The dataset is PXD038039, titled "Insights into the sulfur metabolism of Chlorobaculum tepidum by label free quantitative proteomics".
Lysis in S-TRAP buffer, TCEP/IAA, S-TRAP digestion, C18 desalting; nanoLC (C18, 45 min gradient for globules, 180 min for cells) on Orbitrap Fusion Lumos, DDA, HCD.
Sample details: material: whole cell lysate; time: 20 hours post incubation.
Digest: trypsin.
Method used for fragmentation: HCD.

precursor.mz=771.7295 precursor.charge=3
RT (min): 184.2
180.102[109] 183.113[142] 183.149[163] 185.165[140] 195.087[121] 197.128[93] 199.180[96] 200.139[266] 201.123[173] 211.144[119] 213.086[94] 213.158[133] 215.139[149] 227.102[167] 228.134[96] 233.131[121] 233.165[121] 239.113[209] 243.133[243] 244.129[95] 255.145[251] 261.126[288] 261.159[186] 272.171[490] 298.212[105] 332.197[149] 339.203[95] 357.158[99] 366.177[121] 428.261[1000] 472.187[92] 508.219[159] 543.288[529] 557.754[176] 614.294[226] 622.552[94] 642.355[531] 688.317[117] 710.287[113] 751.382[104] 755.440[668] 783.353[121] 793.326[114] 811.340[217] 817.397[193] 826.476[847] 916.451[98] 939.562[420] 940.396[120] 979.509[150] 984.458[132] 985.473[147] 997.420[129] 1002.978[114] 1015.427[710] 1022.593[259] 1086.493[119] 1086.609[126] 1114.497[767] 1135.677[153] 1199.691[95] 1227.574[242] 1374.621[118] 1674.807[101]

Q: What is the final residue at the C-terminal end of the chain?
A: Arginine, R.

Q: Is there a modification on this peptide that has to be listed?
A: Yes, the following: oxidation on M12.

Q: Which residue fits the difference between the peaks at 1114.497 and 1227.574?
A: That is a gap of 113.077, so it matches leucine or isoleucine (L/I) (residue mass 113.084).

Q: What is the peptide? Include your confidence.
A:
1. HTPMQDTFGVIM(ox)LALVDGVPR	0.99

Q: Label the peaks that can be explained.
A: 272.17 y2, 428.26 y4, 543.29 y5, 642.36 y6, 755.44 y7, 826.48 y8, 939.56 y9, 1199.69 y11, 239.11 b2, 710.29 b6, 811.34 b7, 1015.43 b9, 508.22 b9(2+), 1114.50 b10, 557.75 b10(2+), 1227.57 b11, 614.29 b11(2+), 1374.62 b12, 255.15 y2-NH3, 1022.59 y10-CH4SO, 1135.68 y11-CH4SO, 793.33 b7-H2O, 940.40 b8-H2O, 997.42 b9-H2O, 185.17 int VI-CO, 197.13 int VP, 213.16 int VI, 233.13 int IM(ox)-CO, 261.13 int IM(ox), 298.21 int LAL, 357.16 int PMQ, 472.19 int PMQD

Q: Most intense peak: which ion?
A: m/z 428.261 is labelled y4, which refers to the last 4 residues (GVPR), charge 1+.

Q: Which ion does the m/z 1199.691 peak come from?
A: The peak at m/z 1199.691 comes from y11, that is, the last 11 residues (IMLALVDGVPR), charge 1+.

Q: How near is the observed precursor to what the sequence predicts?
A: The computed m/z is 771.7292; the error is therefore +0.4 ppm.

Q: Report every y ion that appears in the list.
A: y2, y4, y5, y6, y7, y8, y9 and y11.